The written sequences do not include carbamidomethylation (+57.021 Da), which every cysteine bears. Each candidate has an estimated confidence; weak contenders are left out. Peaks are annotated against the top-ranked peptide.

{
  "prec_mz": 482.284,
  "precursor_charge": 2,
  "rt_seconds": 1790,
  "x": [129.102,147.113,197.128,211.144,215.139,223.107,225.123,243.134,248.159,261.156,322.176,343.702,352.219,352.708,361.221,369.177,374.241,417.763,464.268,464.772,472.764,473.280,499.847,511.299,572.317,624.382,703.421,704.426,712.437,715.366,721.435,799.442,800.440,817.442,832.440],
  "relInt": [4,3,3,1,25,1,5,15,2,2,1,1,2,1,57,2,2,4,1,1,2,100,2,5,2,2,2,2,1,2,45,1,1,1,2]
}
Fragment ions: 147.113 [y1], 261.156 [y2], 374.241 [y3], 511.299 [y4], 624.382 [y5], 721.435 [y6], 361.221 [y6^2], 417.763 [y7^2], 243.134 [b2], 129.102 [y1-H2O], 352.708 [y6-NH3^2], 225.123 [b2-H2O], 322.176 [b3-H2O], 572.317 [b5-H2O], 799.442 [b7-H2O], 215.139 [a2], 473.280 [prec-H2O^2], 211.144 [int. LP]
Leading candidate: ELPLHLNK
Confidence: very high
Chemical formula: C44H74N12O12; Monoisotopic mass: 962.5549 Da

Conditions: Sample details: run type: standard. Precursors were fragmented using HCD. Material: synthetic peptides.